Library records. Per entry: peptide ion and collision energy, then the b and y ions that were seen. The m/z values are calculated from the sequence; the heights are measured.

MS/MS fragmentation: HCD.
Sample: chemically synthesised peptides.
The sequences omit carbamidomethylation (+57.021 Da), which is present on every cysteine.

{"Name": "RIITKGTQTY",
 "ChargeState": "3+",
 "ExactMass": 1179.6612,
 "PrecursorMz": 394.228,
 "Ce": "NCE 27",
 "Mz": [182.08,383.28,484.32,270.19,385.75,449.78,283.13,612.42,500.30,669.44,770.49,335.22,898.55,306.71],
 "rel": [100,52,45,34,30,24,22,16,11,7,6,5,1,1],
 "label": ["y1","b3","b4","b2","b7 2+","b8 2+","y2","b5","b9 2+","b6","b7","b6 2+","b8","b5 2+"]}

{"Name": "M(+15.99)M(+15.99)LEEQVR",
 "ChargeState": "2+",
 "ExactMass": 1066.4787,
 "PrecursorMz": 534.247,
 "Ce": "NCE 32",
 "Mz": [773.42,660.33,531.29,295.08,175.12,402.25,920.45,460.73,274.19,408.16,537.20],
 "rel": [100,90,38,30,17,15,11,10,7,6,3],
 "label": ["y6","y5","y4","b2","y1","y3","y7","y7 2+","y2","b3","b4"]}

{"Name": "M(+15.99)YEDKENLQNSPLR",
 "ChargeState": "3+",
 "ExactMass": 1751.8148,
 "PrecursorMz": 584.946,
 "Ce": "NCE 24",
 "Mz": [586.33,721.87,714.39,472.29,657.34,803.40,385.26,584.25,520.22,311.11,926.36,463.68,1039.44,357.70,440.15,641.27,414.24,684.79,599.83,175.12,555.18,827.47,812.31,1167.50,941.52,293.67,236.65,193.13],
 "rel": [100,63,42,31,30,24,22,21,21,17,17,13,12,11,10,9,8,7,6,6,5,4,3,3,3,3,1,1],
 "label": ["y5","y12 2+","y6","y4","y11 2+","y13 2+","y3","b9 2+","b8 2+","b2","b7","b7 2+","b8","y6 2+","b3","b10 2+","y7 2+","b11 2+","y10 2+","y1","b4","y7","b6","b9","y8","y5 2+","y4 2+","y3 2+"]}

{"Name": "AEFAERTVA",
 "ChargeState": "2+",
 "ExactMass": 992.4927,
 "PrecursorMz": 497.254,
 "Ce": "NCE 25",
 "Mz": [793.42,201.09,646.35,397.21,575.31,805.38,348.16,403.20,904.45,446.27,452.73,189.12,419.19,922.46,461.74,548.24,323.68],
 "rel": [100,60,45,26,25,19,14,9,7,5,5,4,3,2,2,1,1],
 "label": ["y7","b2","y6","y7 2+","y5","b7","b3","b7 2+","b8","y4","b8 2+","y2","b4","y8","y8 2+","b5","y6 2+"]}

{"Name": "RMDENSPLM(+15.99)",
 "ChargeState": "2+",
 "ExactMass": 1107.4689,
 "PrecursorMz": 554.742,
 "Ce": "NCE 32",
 "Mz": [166.05,733.29,943.43,376.19,646.26,403.18,279.14,532.22,706.31,463.22,367.15,830.35,288.15,472.22,323.63,415.68],
 "rel": [100,85,55,37,24,12,12,10,9,6,6,5,2,1,1,1],
 "label": ["y1","b6","b8","y3","b5","b3","y2","b4","y6","y4","b6 2+","b7","b2","b8 2+","b5 2+","b7 2+"]}

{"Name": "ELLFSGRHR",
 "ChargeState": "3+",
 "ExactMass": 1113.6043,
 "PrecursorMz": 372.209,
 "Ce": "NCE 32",
 "Mz": [380.20,175.12,436.75,306.67,312.18,263.15,612.33,493.29,243.13,759.40],
 "rel": [100,74,60,49,10,7,6,5,5,2],
 "label": ["y6 2+","y1","y7 2+","y5 2+","y2","y4 2+","y5","y8 2+","b2","y6"]}

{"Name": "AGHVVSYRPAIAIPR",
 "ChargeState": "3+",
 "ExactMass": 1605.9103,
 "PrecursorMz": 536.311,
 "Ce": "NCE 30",
 "Mz": [621.87,671.40,266.12,572.34,365.19,737.47,528.82,435.73,464.26,739.93,456.29,611.84,175.12,272.17,768.44,447.29,369.24,569.38,576.32,519.78,551.29,668.38,385.26,640.41,129.07,484.26,714.36,285.19],
 "rel": [100,70,40,29,15,7,5,4,4,3,2,2,2,2,1,1,1,1,1,1,1,1,1,1,1,1,1,1],
 "label": ["y11 2+","y12 2+","b3","y10 2+","b4","y7","y9 2+","b8 2+","b5","y13 2+","y4","b12 2+","y1","y2","y14 2+","y8 2+","y7 2+","y5","b11 2+","b10 2+","b6","b13 2+","y3","y6","b2","b9 2+","b7","y5 2+"]}